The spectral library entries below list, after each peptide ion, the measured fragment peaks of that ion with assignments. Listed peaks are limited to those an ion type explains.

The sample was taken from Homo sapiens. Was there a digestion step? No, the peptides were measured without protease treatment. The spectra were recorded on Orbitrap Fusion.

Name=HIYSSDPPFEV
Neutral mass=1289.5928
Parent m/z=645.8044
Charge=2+
idx | Ion m/z | I (%) | Ion
1 | 102.055 | 3 | immonium E
2 | 110.071 | 10 | immonium H
3 | 118.086 | 4 | y1
4 | 120.081 | 40 | immonium F
5 | 136.076 | 3 | immonium Y
6 | 217.133 | 6 | int(PF-CO)
7 | 223.156 | 23 | a2
8 | 229.118 | 17 | y2-H2O
9 | 245.129 | 2 | int(PF)
10 | 247.129 | 9 | y2
11 | 251.150 | 19 | b2
12 | 277.119 | 3 | int(FE)
13 | 342.180 | 3 | int(PPF)
14 | 374.171 | 7 | int(PFE)
15 | 396.203 | 8 | b3-H2O
16 | 414.215 | 5 | b3
17 | 471.224 | 15 | int(PPFE)
18 | 491.249 | 6 | y4
19 | 588.303 | 38 | y5
20 | 636.793 | 4 | parent-H2O++
21 | 637.290 | 14 | parent-NH3++
22 | 685.295 | 10 | b6-H2O
23 | 703.305 | 100 | b6
24 | 800.357 | 31 | b7
25 | 897.409 | 19 | b8
26 | 1016.484 | 4 | a9
27 | 1044.477 | 48 | b9
28 | 1173.517 | 69 | b10
Confidence: near certain, 99%

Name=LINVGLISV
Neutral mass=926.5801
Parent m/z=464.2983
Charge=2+
idx | Ion m/z | I (%) | Ion
1 | 118.086 | 43 | y1
2 | 171.112 | 3 | int(GL)
3 | 173.129 | 4 | int(IS-CO)
4 | 186.124 | 8 | int(NV-CO)
5 | 187.108 | 8 | y2-H2O
6 | 199.181 | 20 | a2
7 | 201.124 | 8 | int(IS)
8 | 205.119 | 100 | y2
9 | 214.119 | 13 | int(NV)
10 | 227.176 | 15 | b2
11 | 228.135 | 6 | int(IN)
12 | 270.182 | 4 | int(VGL)
13 | 271.141 | 15 | int(NVG)
14 | 284.198 | 8 | int(GLI)
15 | 318.203 | 13 | y3
16 | 341.219 | 16 | b3
17 | 371.230 | 4 | int(GLIS)
18 | 384.226 | 16 | int(INVG)
19 | 412.294 | 4 | a4
20 | 440.288 | 9 | b4
21 | 469.314 | 3 | a5
22 | 480.284 | 13 | b5-NH3
23 | 488.310 | 5 | y5
24 | 497.310 | 24 | b5
25 | 582.401 | 11 | a6
26 | 593.368 | 22 | b6-NH3
27 | 610.395 | 52 | b6
28 | 695.483 | 4 | a7
29 | 701.419 | 5 | y7
30 | 706.454 | 26 | b7-NH3
31 | 723.480 | 51 | b7
32 | 792.501 | 26 | b8-H2O
33 | 810.511 | 36 | b8
Confidence: near certain, 99%

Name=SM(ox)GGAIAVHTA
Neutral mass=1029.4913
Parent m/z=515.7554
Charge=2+
idx | Ion m/z | I (%) | Ion
1 | 86.096 | 8 | immonium L/I
2 | 110.071 | 9 | immonium H
3 | 171.076 | 4 | b2-CH4SO
4 | 191.102 | 1 | y2
5 | 235.074 | 5 | b2
6 | 310.151 | 5 | y3-H2O
7 | 328.161 | 4 | y3
8 | 356.158 | 1 | b5-CH4SO
9 | 370.208 | 2 | y8++
10 | 409.220 | 2 | y4-H2O
11 | 427.231 | 1 | y4
12 | 483.754 | 1 | parent-CH4SO++
13 | 498.268 | 5 | y5
14 | 593.342 | 2 | y6-H2O
15 | 611.352 | 3 | y6
16 | 682.389 | 2 | y7
17 | 703.342 | 1 | b8
18 | 739.407 | 3 | y8
19 | 778.417 | 3 | y9-H2O
20 | 796.431 | 16 | y9
21 | 1030.499 | 100 | parent
Confidence: near certain, 99%

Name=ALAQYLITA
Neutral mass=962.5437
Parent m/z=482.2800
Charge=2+
idx | Ion m/z | I (%) | Ion
1 | 84.044 | 5 | immonium Q-NH3
2 | 86.096 | 100 | immonium L/I
3 | 90.055 | 18 | y1
4 | 101.071 | 5 | immonium Q
5 | 136.076 | 7 | immonium Y
6 | 157.133 | 37 | a2
7 | 173.092 | 8 | y2-H2O
8 | 185.129 | 33 | b2
9 | 187.144 | 4 | int(IT-CO)
10 | 191.103 | 81 | y2
11 | 200.103 | 15 | int(AQ)
12 | 215.139 | 9 | int(IT)
13 | 249.160 | 6 | int(YL-CO)
14 | 256.166 | 7 | b3
15 | 277.155 | 8 | int(YL)
16 | 304.187 | 7 | y3
17 | 313.188 | 5 | int(LAQ)
18 | 363.166 | 13 | int(AQY)
19 | 384.224 | 9 | b4
20 | 390.239 | 4 | int(YLI)
21 | 476.250 | 7 | int(LAQY)
22 | 519.294 | 6 | a5
23 | 547.288 | 18 | b5
24 | 632.377 | 4 | a6
25 | 643.347 | 5 | b6-NH3
26 | 660.372 | 43 | b6
27 | 690.382 | 7 | y6-H2O
28 | 745.461 | 6 | a7
29 | 756.433 | 8 | b7-NH3
30 | 761.417 | 11 | y7-H2O
31 | 773.456 | 68 | b7
32 | 874.502 | 40 | b8
Confidence: near certain, 99%

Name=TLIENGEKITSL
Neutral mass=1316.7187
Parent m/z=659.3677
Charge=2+
idx | Ion m/z | I (%) | Ion
1 | 187.144 | 9 | a2
2 | 215.139 | 7 | b2
3 | 219.134 | 3 | y2
4 | 861.467 | 4 | y8
5 | 885.467 | 2 | b8
6 | 972.499 | 2 | y9-H2O
7 | 990.510 | 5 | y9
8 | 998.552 | 3 | b9
9 | 1099.599 | 6 | b10
10 | 1103.592 | 6 | y10
11 | 1186.634 | 2 | b11
12 | 1317.727 | 100 | parent
Confidence: near certain, 99%